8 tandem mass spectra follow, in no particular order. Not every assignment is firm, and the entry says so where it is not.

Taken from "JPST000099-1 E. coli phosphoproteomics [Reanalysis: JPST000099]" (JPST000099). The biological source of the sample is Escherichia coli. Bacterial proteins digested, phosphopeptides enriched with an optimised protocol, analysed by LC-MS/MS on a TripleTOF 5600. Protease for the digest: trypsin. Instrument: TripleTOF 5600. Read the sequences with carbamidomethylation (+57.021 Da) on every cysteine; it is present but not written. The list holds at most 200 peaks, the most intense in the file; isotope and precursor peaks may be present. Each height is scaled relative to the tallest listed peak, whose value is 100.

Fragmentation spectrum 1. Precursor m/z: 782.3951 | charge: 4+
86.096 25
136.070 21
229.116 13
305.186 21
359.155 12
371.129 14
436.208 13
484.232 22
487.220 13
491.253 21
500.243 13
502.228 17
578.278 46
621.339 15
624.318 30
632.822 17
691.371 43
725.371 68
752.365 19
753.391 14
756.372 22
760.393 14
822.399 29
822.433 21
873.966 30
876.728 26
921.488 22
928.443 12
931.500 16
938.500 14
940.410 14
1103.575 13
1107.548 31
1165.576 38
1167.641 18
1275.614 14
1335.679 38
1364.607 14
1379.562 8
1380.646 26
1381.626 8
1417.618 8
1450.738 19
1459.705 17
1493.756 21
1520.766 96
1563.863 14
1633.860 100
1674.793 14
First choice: NPRPTRAEAGDVANAILDGTDAVMLSGESAK, probability 0.90
Modified residues: none | Molecular formula: C129H216N40O48S | Taxon: Escherichia coli
Explained peaks: 86.096: imm L/I, 305.186: y3+, 491.253: y5+, 578.278: y6+, 621.339: b18+++, 624.318: b12-NH3++, 632.822: b12++, 691.371: y7+, 725.371: b14++, 752.365: b15-NH3++, 822.399: y8+, 873.966: b17++, 921.488: y9+, 931.500: b18++, 1103.575: b22++, 1107.548: y11+, 1165.576: b11+, 1335.679: b13+, 1380.646: y14+, 1493.756: y15+, 1520.766: b15+, 1633.860: b16+

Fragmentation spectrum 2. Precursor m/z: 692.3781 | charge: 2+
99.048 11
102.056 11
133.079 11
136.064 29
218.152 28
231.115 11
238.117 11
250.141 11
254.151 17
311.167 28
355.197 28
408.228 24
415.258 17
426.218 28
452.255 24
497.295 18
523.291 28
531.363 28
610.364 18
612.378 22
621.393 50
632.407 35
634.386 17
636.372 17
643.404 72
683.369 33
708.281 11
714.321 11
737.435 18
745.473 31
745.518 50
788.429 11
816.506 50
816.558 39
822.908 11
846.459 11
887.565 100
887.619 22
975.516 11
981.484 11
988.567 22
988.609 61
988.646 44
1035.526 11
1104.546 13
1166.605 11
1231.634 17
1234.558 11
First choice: T(ph)TLTAAITTVLAK, probability 0.50; or TT(ph)LTAAITTVLAK, probability 0.45
Taxon: Escherichia coli
Explained peaks (first sequence): 218.152: y2+, 415.258: internal-ITTV, 531.363: y5+, 632.407: y6+, 643.404: p-H3PO4++, 683.369: p-H2O++, 745.473: y7+, 816.506: y8+, 887.565: y9+, 988.609: y10+, 1035.526: b10-H2O+, 1166.605: b11+

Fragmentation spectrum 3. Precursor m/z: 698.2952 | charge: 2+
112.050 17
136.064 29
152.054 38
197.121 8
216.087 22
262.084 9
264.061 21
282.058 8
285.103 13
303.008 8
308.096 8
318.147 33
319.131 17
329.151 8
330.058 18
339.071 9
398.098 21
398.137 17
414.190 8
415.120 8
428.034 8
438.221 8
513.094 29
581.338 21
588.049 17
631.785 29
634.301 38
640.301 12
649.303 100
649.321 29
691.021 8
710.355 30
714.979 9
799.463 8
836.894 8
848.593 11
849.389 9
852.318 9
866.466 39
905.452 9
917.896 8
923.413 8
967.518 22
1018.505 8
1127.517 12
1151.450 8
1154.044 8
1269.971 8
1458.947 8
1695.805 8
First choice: S(ph)TCTGVEMFRK, probability 0.75; or ST(ph)CTGVEMFRK, probability 0.15
Taxon: Escherichia coli
Explained peaks (first sequence): 649.303: p-H3PO4++, 710.355: y5+, 866.466: y7+, 967.518: y8+, 1127.517: y9+

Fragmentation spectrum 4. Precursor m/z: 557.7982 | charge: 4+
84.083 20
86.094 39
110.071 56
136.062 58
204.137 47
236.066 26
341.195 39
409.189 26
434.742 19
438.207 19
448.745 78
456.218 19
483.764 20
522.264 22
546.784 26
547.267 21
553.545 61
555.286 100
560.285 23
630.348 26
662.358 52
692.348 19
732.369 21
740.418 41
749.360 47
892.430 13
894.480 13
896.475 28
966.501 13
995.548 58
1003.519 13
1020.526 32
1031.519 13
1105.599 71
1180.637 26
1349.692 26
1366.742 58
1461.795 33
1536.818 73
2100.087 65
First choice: FERTKPHVNVGTIGHVDHGK, probability 0.99
Modified residues: none | Molecular formula: C98H154N32O28 | Taxon: Escherichia coli
Explained peaks: 86.094: imm L/I, 110.071: imm H, 204.137: y2+, 341.195: y3+, 438.207: y4-H2O+, 448.745: b7++, 456.218: y4+, 546.784: b9-NH3++, 553.545: p-NH3++++, 555.286: y5+, 662.358: b5+, 692.348: y6+, 740.418: b13++, 749.360: y7+, 896.475: b7+, 995.548: b8+, 1020.526: y10+, 1349.692: b12-NH3+, 1366.742: b12+, 1461.795: b13-H2O+, 1536.818: b14+

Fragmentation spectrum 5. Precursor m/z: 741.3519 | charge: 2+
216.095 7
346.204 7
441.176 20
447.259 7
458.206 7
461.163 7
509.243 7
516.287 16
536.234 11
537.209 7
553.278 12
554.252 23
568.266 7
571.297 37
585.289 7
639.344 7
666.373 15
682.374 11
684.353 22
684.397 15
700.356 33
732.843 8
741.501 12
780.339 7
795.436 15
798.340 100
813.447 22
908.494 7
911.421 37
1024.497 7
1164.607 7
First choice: GASQNIIPSS(ph)TGAAK, probability 0.50; or GASQNIIPS(ph)STGAAK, probability 0.40; or GASQNIIPSST(ph)GAAK, probability 0.05
Taxon: Escherichia coli
Explained peaks (first sequence): 216.095: b3+, 346.204: y4+, 441.176: b5-NH3+, 447.259: y5+, 458.206: b5+, 516.287: y6-H3PO4+, 553.278: b6-H2O+, 554.252: b6-NH3+, 684.353: b7+, 700.356: y8-H3PO4+, 732.843: p-NH3++, 780.339: y8-H2O+, 798.340: y8+, 813.447: y9-H3PO4+, 911.421: y9+, 1024.497: y10+

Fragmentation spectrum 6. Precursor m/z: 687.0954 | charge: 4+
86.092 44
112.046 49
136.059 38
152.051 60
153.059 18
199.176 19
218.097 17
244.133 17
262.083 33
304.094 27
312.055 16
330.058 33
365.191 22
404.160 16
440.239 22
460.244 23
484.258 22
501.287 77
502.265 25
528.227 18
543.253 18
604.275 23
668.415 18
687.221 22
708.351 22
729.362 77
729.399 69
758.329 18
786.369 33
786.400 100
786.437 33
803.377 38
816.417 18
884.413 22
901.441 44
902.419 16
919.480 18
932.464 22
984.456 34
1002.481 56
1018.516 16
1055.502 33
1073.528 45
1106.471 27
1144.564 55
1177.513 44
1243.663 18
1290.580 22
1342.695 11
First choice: NM(ox)ITGAAQMDGAILVVAATDGPMPQTR, probability 0.90
Modified residues: oxidation on M2 | Molecular formula: C114H193N33O39S3 | Taxon: Escherichia coli
Explained peaks: 244.133: internal-AAT, 262.083: b2+, 365.191: y6++, 484.258: y4-NH3+, 501.287: y4+, 604.275: b6+, 729.362: y6+, 786.400: y7+, 803.377: b8+, 884.413: y8-NH3+, 901.441: y8+, 984.456: y9-H2O+, 1002.481: y9+, 1055.502: y10-H2O+, 1073.528: y10+, 1106.471: b11+, 1144.564: y11+, 1177.513: b12+, 1290.580: b13+, 1342.695: y13+

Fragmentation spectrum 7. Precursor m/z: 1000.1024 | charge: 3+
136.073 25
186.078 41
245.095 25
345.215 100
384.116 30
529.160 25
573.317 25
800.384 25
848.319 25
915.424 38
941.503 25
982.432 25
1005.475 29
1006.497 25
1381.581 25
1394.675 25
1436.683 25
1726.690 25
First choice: GGDGNYGYNAATEEYGNM(ox)IDM(ox)GILDPTK, probability 0.60
Explained peaks: 136.073: imm Y, 345.215: y3+, 384.116: b5-NH3+, 573.317: y5+, 800.384: y14++, 941.503: y9-CH4SO+, 1005.475: y9+, 1436.683: y13+

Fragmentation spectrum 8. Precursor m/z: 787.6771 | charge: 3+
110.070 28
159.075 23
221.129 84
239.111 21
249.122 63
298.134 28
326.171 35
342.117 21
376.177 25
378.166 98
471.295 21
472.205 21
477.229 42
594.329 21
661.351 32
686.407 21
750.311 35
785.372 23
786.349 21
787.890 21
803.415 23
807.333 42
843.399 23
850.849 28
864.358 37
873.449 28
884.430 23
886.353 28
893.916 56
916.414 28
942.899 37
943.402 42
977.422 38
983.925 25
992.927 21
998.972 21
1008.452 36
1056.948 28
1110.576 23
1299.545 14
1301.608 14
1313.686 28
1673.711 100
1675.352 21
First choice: TFEVLATNGDTHLGGEDFDS(ph)R, probability 0.99
Modified residues: phosphorylation on S20 | Molecular formula: C97H146N27O40P | Taxon: Escherichia coli
Explained peaks: 110.070: imm H, 221.129: a2+, 249.122: b2+, 342.117: y2+, 378.166: b3+, 477.229: b4+, 661.351: b6+, 750.311: y6-H3PO4+, 807.333: y7-H3PO4+, 864.358: y8-H3PO4+, 886.353: y16++, 893.916: y17-H3PO4++, 942.899: y17++, 943.402: y17++ 13C, 977.422: y9-H3PO4+, 983.925: y18-NH3++, 1056.948: y19++, 1673.711: y16-H3PO4+